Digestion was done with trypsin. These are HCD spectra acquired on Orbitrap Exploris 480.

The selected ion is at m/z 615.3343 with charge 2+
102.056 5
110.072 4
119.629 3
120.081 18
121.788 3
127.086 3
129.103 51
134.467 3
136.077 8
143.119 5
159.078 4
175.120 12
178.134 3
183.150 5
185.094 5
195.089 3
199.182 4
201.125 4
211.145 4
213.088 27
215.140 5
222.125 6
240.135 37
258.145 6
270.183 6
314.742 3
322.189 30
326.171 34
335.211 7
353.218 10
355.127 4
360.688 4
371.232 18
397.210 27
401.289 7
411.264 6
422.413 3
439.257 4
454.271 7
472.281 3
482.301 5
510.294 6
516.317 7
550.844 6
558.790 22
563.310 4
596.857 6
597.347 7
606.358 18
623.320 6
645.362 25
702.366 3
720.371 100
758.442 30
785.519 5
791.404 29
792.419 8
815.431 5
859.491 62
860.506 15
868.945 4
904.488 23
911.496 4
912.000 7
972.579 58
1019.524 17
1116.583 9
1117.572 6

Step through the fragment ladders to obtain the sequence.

At charge 2+, a precursor m/z of 615.3343 gives a neutral mass of 1228.654 Da.

y ions, from the C-terminus, starting at water plus a proton (19.018):
y1 175.120: +156.102 = R
y2 322.189: +147.069 = F
y 623.320: +301.131 = a gap, not read here
y 720.371: +97.051 = P
y 791.404: +71.033 = A
y 904.488: +113.084 = L/I
y 1019.524: +115.036 = D
y 1116.583: +97.059 = P
Spacing between the final y ion and MH+: 113.08 = L/I

b ions, from the N-terminus, starting at a proton (1.007):
b2 211.145: +210.138 = a gap (could be L/I + P, in either order)
b3 326.171: +115.026 = D
b4 439.257: +113.086 = L/I
b5 510.294: +71.037 = A

The steps fix LPDLAP[301.131 Da]FR, where a mass stands for residues that they leave open. Each L may be isoleucine.

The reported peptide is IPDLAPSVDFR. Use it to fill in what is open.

301.131 Da is SVD, whose residues add up to 301.127.
The whole peptide comes to 1228.645 Da, against 1228.654 measured.

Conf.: 0.99
Peaks accounted for:
120.08 → F immonium
175.12 → y1
183.15 → a2
211.15 → b2
322.19 → y2
326.17 → b3
360.69 → y6++
397.21 → int PDLA
411.26 → a4
439.26 → b4
482.30 → a5
510.29 → b5
558.79 → y10++
623.32 → y5
702.37 → y6-H2O
720.37 → y6
791.40 → y7
904.49 → y8
1019.52 → y9
1116.58 → y10